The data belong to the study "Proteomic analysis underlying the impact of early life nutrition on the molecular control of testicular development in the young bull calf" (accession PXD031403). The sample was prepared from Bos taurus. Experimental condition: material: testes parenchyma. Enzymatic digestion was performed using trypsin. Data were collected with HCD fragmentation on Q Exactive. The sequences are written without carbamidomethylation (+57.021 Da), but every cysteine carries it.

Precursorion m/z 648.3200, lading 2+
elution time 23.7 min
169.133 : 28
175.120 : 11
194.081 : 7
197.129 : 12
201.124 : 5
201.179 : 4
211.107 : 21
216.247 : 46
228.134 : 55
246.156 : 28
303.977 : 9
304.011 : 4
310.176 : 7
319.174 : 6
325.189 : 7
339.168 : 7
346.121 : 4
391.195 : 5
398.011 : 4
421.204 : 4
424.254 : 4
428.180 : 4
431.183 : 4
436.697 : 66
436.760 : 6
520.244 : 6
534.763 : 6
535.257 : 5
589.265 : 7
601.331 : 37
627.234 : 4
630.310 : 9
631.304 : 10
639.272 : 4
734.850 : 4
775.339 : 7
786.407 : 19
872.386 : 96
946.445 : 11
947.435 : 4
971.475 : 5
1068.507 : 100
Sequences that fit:
- VQPVPGENGGDAR, confident, 99%
Modifications: none | Chemical formula: C53H86N18O20 | Monoisotopic mass: 1294.6266 Da | Precursor mass error: -0.9 ppm | Matched intensity: 65% | Backbone bonds with an ion: 7 of 12 | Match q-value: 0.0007 | From protein: Oxysterol-binding protein (OSBP, E1BPW1) | Protein positions: 656-668 | Precursor neutral mass: 1294.625 Da | Stretches of unproven order: V1-Q2, G6-E7, N8-D11
What each peak is:
169.133 : 28 int(PV-CO)
175.120 : 11 y1
194.081 : 7 ?
197.129 : 12 int(PV)
201.124 : 5 ?
201.179 : 4 ?
211.107 : 21 b2-NH3
216.247 : 46 ?
228.134 : 55 b2
246.156 : 28 y2
303.977 : 9 ?
304.011 : 4 ?
310.176 : 7 ?
319.174 : 6 ?
325.189 : 7 b3
339.168 : 7 ?
346.121 : 4 ?
391.195 : 5 ?
398.011 : 4 ?
421.204 : 4 ?
424.254 : 4 b4
428.180 : 4 y9-NH3++
431.183 : 4 ?
436.697 : 66 y9++
436.760 : 6 ?
520.244 : 6 ?
534.763 : 6 y11++
535.257 : 5 ?
589.265 : 7 y6
601.331 : 37 ?
627.234 : 4 ?
630.310 : 9 ?
631.304 : 10 ?
639.272 : 4 ?
734.850 : 4 ?
775.339 : 7 y8
786.407 : 19 ?
872.386 : 96 y9
946.445 : 11 ?
947.435 : 4 ?
971.475 : 5 ?
1068.507 : 100 y11